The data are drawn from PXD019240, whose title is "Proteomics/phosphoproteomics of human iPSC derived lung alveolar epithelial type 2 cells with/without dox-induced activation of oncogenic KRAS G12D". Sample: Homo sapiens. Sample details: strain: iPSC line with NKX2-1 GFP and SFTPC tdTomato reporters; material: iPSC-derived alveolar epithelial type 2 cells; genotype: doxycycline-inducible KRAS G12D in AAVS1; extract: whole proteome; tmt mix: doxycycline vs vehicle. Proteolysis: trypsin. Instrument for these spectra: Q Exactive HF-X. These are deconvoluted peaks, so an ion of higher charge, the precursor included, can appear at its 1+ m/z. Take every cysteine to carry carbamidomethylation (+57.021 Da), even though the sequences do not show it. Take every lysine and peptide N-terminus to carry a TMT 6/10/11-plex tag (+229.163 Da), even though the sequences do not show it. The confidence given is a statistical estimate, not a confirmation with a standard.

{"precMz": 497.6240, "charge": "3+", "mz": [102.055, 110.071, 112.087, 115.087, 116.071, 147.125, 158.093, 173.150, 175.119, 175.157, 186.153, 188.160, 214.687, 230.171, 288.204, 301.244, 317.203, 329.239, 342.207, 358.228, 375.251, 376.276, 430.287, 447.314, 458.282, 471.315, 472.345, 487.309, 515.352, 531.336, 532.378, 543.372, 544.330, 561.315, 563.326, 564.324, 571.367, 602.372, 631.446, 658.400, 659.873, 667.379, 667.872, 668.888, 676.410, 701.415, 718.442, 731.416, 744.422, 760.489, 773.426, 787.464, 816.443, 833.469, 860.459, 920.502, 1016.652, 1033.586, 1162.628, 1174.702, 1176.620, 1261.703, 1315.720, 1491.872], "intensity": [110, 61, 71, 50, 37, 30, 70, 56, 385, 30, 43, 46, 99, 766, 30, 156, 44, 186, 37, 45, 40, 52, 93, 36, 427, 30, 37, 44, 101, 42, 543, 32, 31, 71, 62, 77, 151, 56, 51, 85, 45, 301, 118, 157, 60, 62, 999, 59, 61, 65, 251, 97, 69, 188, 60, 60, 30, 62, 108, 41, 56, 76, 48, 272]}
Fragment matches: imm(E) (102.055), imm(R-NH3) (112.087), y1-NH3 (158.093), y1 (175.119), tag ion (230.171), a1 (317.203), a2 (430.287), b2 (458.282), a3 (543.372), b3 (571.367), b4 (718.442), y6 (773.426), y7 (920.502), y8 (1033.586)
Best hit: DLLFWVALER, 0.90
PTMs: only the fixed ones | Elemental formula: C69[13C]4H112N15[15N]O17 | Theoretical neutral mass: 1489.8496 Da | Matched intensity: 45% | Backbone bonds with an ion: 4 of 9 | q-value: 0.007 | Organism: Homo sapiens | Residues whose order the peaks leave open: D1-L2, W5-E9